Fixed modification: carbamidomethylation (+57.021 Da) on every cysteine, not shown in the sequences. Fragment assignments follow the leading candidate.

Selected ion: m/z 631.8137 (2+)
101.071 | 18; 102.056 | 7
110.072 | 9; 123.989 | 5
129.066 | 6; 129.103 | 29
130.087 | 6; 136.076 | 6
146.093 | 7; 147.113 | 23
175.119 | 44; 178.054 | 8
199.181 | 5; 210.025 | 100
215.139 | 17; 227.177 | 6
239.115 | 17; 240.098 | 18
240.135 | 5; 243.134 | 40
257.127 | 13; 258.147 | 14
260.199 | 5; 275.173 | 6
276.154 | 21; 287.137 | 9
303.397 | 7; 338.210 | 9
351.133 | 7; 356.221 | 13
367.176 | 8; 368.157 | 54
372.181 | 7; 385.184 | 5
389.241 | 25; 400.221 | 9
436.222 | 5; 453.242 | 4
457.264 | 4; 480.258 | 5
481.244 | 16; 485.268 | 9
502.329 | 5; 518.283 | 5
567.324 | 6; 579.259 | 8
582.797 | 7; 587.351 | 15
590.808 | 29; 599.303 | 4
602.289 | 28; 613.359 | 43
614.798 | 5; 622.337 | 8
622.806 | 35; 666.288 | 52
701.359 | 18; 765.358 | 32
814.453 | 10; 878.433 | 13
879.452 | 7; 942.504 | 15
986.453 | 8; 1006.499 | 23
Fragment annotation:
| m/z | ion |
|---|---|
| 175.12 | y1 |
| 579.26 | y5 |
| 666.29 | y6 |
| 765.36 | y7 |
| 878.43 | y8 |
| 1006.50 | y9 |
| 257.13 | b2 |
| 385.18 | b3 |
| 287.14 | y2-NH3 |
| 602.29 | y6-CH4SO |
| 701.36 | y7-CH4SO |
| 942.50 | y9-CH4SO |
| 239.12 | b2-H2O |
| 240.10 | b2-NH3 |
| 367.18 | b3-H2O |
| 368.16 | b3-NH3 |
| 480.26 | b4-H2O |
| 481.24 | b4-NH3 |
| 101.07 | a1 |
| 622.81 | parent-H2O^2 |
| 102.06 | immonium E |
Best match: QQQLVSGM[Oxidation]AER (almost certain)
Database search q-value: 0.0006
Protein: Formin-binding protein 4 (FNBP4, Q8N3X1)
Taxon: Homo sapiens
Order not shown by the fragments: G7-E10

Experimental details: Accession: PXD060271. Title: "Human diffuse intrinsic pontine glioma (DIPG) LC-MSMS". Taxon: Homo sapiens. The sample was digested using trypsin. Measured on Q Exactive HF (HCD).